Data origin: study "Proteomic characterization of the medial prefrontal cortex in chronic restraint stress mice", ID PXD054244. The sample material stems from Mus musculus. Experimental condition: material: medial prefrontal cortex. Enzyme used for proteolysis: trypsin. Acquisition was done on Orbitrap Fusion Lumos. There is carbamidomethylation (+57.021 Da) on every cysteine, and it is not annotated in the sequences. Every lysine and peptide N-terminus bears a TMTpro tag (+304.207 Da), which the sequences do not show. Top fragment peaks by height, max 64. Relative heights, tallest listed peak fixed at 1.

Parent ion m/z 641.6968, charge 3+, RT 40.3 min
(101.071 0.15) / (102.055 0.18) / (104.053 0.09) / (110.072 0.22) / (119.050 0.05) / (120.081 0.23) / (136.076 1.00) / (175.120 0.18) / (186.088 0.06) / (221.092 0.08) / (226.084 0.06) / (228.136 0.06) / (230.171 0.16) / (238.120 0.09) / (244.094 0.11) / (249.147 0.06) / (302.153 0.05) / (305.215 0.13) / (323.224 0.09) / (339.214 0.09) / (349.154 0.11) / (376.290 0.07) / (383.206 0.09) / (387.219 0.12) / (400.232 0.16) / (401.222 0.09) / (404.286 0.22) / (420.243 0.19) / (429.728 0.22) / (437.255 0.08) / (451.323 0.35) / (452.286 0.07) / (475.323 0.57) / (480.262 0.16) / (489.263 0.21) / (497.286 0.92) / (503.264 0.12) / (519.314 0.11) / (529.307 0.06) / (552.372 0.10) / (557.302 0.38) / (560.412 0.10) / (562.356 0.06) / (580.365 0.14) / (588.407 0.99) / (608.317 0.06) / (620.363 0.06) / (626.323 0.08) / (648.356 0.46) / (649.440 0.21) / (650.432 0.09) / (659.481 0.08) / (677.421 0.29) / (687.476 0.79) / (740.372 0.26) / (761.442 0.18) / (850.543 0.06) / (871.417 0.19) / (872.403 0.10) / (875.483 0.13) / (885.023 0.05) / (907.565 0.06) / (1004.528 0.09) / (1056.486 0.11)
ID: DVELNELEPEK
Probability correct: 90%
Share of listed intensity explained: 20% | Neutral mass: 1922.069 Da
What each peak is: 648.356 = b(3); 451.323 = y(1); 677.421 = y(3); 420.243 = b(1); 761.442 = b(4); 102.055 = immonium E; 580.365 = y(2); 305.215 = cleaved tag; 875.483 = b(5); 519.314 = b(2); 339.214 = y(3)^2; 1004.528 = b(6); 620.363 = a(3); 562.356 = y(2)-H2O